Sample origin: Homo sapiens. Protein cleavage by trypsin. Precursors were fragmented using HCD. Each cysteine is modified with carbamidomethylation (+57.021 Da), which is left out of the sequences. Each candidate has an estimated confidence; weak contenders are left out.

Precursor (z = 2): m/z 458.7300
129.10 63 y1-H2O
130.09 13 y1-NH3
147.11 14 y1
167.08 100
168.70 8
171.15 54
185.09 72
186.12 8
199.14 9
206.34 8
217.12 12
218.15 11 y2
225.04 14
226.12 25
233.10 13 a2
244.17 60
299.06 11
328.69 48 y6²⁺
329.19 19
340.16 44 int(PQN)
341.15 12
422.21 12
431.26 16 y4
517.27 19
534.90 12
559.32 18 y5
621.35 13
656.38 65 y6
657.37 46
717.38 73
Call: EMPQNVAK
Estimated confidence: 0.90
PTMs: none; Precursor mass error: -3.2 ppm; Explained intensity: 34%; Neutral mass: 915.445 Da